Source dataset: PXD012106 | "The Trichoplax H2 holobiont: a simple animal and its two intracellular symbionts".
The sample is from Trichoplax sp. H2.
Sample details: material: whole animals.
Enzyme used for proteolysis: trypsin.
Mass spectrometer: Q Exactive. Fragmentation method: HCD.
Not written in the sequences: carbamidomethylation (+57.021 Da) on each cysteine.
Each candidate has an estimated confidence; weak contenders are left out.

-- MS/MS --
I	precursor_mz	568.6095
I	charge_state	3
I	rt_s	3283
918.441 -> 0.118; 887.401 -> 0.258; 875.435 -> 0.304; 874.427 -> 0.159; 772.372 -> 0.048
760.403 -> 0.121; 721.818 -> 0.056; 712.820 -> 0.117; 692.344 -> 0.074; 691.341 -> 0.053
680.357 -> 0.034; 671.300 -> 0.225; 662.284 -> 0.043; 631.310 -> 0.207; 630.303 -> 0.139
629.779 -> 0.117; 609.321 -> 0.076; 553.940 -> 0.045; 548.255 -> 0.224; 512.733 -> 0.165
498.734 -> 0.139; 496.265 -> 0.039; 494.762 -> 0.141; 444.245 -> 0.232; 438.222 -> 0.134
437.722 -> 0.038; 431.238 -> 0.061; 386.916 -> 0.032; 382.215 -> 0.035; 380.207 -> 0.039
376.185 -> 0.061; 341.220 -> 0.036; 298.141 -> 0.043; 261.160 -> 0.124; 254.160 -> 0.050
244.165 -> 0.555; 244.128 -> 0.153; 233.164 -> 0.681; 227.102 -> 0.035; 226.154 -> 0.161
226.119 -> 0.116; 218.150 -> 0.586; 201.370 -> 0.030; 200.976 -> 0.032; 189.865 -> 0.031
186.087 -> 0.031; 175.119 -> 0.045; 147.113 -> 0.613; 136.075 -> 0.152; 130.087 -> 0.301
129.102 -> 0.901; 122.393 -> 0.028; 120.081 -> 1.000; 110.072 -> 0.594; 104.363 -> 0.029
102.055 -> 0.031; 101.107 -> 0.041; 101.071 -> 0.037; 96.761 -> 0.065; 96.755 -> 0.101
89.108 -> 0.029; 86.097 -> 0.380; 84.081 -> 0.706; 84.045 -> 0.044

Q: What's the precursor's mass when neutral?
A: 1702.807 Da [(m/z − 1.00728) × 3].

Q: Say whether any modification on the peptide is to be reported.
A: No modification to report.

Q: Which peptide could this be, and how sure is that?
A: RPQNFEDHAYTTPK [99%]

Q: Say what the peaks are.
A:
ion	m/z
y1	147.113
y2	244.165
y5	609.321
y6	680.357
b2	254.160
b3	382.215
b4	496.265
b6	772.372
b7	887.401
b8²⁺	512.733
b9²⁺	548.255
b10²⁺	629.779
y1-H2O	129.102
y1-NH3	130.087
y2-H2O	226.154
b11-H2O²⁺	671.300
b12-H2O²⁺	721.818
internal-PQ	226.119
imm(E-H2O)	84.045
imm(K-NH3)	84.081
imm(Q)	101.071
imm(K)	101.107
imm(E)	102.055
imm(H)	110.072
imm(F)	120.081
imm(Y)	136.075

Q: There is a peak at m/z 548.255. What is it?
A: The peak at m/z 548.255 belongs to b9²⁺, i.e. the first 9 residues (RPQNFEDHA), charge 2+.

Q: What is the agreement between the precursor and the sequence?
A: Referenced to the computed m/z of 568.6094, the error is +0.2 ppm.

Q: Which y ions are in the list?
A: y1, y2, y5 and y6.

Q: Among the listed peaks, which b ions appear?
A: b2, b3, b4, b6, b7, b8, b9 and b10.